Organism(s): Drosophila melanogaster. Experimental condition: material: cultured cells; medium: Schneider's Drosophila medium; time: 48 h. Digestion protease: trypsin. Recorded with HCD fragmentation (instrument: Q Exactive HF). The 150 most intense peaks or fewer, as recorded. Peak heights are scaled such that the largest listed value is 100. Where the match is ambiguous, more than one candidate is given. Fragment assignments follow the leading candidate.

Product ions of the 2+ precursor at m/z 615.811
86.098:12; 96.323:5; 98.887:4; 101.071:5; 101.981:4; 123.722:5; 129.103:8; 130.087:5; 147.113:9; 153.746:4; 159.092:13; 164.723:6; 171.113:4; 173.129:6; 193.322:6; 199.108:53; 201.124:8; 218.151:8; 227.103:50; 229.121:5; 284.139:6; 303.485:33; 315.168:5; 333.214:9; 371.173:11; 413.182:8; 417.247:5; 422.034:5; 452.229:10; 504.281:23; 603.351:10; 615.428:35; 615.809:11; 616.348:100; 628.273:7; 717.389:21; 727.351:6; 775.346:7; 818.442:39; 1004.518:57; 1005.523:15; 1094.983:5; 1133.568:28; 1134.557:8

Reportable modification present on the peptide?
Negative.

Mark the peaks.
m/z 1004.518: y9
m/z 199.108: a2
m/z 227.103: b2
m/z 818.442: y8
m/z 1133.568: y10
m/z 504.281: y5
m/z 717.389: y7
m/z 1005.523: y9 iso1
m/z 159.092: imm W
m/z 615.809: precursor^2+
m/z 603.351: y6
m/z 147.113: y1
m/z 413.182: b3
m/z 129.103: y1-H2O
m/z 218.151: y2
m/z 201.124: y2-NH3
m/z 628.273: b5
m/z 727.351: b6
m/z 417.247: y4
m/z 130.087: y1-NH3
m/z 315.168: internal-TNV
m/z 101.071: imm Q

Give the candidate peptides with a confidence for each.
#1 PEWTNVSQAAK (99%)